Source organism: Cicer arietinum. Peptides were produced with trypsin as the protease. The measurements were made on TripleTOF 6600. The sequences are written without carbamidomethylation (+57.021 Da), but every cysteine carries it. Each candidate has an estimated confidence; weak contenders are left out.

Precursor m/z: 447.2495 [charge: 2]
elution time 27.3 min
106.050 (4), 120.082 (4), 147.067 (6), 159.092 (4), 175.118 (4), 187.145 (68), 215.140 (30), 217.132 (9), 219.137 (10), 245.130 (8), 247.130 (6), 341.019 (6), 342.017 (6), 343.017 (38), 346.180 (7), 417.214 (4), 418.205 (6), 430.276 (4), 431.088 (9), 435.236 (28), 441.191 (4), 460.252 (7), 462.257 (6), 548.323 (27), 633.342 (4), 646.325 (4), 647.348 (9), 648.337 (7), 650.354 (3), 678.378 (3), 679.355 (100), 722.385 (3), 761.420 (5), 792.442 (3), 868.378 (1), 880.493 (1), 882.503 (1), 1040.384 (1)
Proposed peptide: TLMLPYR
Estimated confidence: very strong
Mods: none; Theoretical neutral mass: 892.4841 Da; Precursor mass error: +0.4 ppm; Intensity explained: 62%; Bond coverage: 5 of 6; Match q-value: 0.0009; Observed mass: 892.484 Da
Annotation:
  175.118 y_1
  435.236 y_3
  548.323 y_4
  679.355 y_5
  792.442 y_6
  215.140 b_2
  346.180 b_3
  418.205 y_3-NH3
  187.145 a_2
  245.130 LM internal